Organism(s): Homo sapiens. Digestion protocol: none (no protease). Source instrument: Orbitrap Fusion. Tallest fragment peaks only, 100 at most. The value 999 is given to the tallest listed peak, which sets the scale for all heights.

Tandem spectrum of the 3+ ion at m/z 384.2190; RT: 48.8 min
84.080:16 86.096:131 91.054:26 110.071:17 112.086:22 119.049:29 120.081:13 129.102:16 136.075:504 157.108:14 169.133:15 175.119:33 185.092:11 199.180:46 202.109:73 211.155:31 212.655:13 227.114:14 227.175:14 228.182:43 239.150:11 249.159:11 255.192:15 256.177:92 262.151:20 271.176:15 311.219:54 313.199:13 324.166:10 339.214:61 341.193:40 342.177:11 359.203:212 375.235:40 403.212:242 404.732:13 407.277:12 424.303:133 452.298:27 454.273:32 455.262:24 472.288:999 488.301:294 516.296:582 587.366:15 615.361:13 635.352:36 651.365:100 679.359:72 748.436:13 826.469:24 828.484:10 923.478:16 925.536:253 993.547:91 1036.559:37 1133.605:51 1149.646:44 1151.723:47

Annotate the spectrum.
[(375.235, "y3 +SRI"), (472.288, "y4 +P"), (635.352, "y5 +Y"), (748.436, "y6 +L"), (256.177, "b2 +RV"), (403.212, "b3 +M(ox)"), (202.109, "b3++"), (516.296, "b4 +L"), (679.359, "b5 +Y"), (271.176, "y2-NH3"), (454.273, "y4-H2O"), (455.262, "y4-NH3"), (239.150, "b2-NH3"), (120.081, "b2-NH3++"), (339.214, "b3-CH4SO"), (452.298, "b4-CH4SO"), (615.361, "b5-CH4SO"), (228.182, "a2"), (488.301, "a4"), (651.365, "a5"), (185.092, "PS internal"), (341.193, "PSR internal"), (86.096, "immonium L/I"), (112.086, "immonium R-NH3"), (136.075, "immonium Y")]

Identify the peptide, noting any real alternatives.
{"RVM(ox)LYPSRI": "confident"}